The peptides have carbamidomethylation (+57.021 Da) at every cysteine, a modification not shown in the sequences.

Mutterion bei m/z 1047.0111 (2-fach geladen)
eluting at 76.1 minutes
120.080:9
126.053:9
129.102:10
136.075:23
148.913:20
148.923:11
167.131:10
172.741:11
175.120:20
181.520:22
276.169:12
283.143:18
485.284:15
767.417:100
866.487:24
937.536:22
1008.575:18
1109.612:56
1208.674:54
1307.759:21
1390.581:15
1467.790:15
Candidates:
- YFEDACVVTAAVPGQPNVR, probability 0.99
Calculated mass: 2092.0048 Da; Bond coverage: 10 of 18; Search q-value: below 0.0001; Observed mass: 2092.008 Da; Residues the ladder does not order: Y1-A5, P13-Q15, P16-V18
Fragment ions:
767.417: y7
1109.612: y11
1208.674: y12
866.487: y8
136.075: Y immonium
937.536: y9
1307.759: y13
175.120: y1
1008.575: y10
283.143: a2
485.284: y4
1467.790: y14
120.080: F immonium

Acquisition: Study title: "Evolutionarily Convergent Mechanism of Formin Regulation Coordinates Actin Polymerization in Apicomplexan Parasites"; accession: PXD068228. The sample originates from Toxoplasma gondii ME49. Digest: trypsin. What were the spectra measured on? Orbitrap Eclipse.